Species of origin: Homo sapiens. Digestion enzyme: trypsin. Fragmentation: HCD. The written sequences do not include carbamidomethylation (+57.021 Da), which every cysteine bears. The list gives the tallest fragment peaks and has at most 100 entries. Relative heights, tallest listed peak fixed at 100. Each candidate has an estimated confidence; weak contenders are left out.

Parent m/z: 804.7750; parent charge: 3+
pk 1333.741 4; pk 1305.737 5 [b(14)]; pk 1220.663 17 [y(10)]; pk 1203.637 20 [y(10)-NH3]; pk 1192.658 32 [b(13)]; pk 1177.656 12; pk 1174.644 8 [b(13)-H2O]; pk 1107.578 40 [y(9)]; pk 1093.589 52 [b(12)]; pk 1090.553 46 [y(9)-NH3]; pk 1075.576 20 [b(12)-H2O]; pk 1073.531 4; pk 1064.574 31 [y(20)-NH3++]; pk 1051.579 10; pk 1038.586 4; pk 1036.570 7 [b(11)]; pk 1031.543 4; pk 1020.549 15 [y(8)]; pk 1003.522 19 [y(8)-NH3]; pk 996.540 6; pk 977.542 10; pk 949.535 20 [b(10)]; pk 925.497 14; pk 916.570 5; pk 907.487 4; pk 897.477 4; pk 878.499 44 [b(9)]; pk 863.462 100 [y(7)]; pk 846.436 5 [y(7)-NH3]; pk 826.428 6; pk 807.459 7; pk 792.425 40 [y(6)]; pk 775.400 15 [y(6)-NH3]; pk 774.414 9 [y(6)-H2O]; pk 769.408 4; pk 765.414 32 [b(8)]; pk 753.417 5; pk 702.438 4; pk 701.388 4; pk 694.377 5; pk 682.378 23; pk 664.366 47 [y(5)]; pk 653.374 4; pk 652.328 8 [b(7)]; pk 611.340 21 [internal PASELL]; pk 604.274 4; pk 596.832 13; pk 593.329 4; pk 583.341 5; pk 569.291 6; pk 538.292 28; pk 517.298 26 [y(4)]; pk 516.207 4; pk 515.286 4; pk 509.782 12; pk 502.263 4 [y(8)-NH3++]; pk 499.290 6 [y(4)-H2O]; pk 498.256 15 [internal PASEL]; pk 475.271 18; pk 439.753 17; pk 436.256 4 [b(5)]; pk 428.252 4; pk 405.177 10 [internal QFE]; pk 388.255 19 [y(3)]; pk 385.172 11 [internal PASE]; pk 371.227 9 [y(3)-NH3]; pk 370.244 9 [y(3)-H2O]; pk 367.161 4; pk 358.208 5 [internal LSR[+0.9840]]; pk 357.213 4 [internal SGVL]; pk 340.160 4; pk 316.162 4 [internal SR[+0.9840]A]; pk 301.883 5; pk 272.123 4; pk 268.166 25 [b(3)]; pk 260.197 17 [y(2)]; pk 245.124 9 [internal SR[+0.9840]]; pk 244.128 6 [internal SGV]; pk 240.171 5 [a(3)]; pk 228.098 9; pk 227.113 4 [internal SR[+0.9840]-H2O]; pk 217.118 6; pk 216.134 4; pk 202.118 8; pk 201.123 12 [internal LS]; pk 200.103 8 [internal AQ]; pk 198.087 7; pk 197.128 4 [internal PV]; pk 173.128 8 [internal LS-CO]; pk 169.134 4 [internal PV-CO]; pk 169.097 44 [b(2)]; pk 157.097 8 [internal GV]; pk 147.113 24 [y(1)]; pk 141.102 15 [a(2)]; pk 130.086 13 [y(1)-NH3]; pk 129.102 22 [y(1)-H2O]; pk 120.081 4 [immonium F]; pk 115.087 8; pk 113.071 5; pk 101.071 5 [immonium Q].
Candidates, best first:
1) APVPASELLASGVLSR[+0.9840]AQFEQLK - 99%
Modifications: citrullination on R16
Calculated monoisotopic mass: 2411.3060 Da